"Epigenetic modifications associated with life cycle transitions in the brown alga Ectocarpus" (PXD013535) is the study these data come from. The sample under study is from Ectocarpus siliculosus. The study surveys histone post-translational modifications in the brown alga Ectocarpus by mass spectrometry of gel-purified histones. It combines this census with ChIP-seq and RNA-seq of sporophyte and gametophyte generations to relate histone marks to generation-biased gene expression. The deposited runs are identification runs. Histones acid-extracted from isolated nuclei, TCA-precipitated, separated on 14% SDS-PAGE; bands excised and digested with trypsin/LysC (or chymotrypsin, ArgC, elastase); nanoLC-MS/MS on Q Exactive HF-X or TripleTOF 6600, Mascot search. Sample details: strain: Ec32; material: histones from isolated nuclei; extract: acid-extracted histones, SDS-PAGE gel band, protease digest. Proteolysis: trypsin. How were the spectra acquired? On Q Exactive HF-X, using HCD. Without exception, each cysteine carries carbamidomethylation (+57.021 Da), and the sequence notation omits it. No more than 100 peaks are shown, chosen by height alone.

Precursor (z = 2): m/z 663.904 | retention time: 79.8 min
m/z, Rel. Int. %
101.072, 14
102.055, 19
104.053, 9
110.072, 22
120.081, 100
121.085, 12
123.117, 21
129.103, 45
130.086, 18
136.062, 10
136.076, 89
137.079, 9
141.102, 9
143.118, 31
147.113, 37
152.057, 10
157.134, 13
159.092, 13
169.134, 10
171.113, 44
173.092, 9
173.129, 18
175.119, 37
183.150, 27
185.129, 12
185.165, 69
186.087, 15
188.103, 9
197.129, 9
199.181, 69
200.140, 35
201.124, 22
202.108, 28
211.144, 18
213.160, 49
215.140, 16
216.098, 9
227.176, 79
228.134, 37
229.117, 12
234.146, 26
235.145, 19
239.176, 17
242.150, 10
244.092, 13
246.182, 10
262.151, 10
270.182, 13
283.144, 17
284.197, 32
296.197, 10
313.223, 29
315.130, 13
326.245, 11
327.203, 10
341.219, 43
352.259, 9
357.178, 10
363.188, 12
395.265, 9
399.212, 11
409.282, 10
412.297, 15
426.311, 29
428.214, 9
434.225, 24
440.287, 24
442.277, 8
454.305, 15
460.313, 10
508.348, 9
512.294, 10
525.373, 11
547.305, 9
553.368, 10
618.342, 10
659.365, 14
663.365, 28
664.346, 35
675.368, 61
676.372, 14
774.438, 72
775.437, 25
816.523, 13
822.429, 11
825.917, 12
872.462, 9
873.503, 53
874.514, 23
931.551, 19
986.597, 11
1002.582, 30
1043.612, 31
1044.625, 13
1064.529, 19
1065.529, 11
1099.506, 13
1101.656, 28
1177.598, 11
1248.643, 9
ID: LGLGLVVGAIAESK (very strong)
Intensity explained: 36%; Backbone bonds with an ion: 12 of 13; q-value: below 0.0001; Protein's organism: Ectocarpus siliculosus; Observed mass: 1325.793 Da
Identified fragments:
ion	m/z
imm E	102.06
y1-H2O	129.10
y1-NH3	130.09
a2	143.12
y1	147.11
b2	171.11
GLG internal	228.13
y2	234.15
GAI internal	242.15
GLV internal	270.18
b3	284.20
a4	313.22
VVGA internal	327.20
b4	341.22
y3	363.19
a5	426.31
y4	434.23
b5	454.31
a6	525.37
y5	547.31
b6	553.37
y6	618.34
y7	675.37
y7 iso1	676.37
y8	774.44
y8 iso1	775.44
y9	873.50
y9 iso1	874.51
y10	986.60
y11	1043.61
Probable second peptide in the scan: VLANELTAINQYFLHSR, 3+, precursor 663.69. Ions: y1 175.12, b2 213.16, y2 262.15, y3 399.21, y4 512.29, y5 659.37, y6 822.43, y8 1064.53, y10 1248.64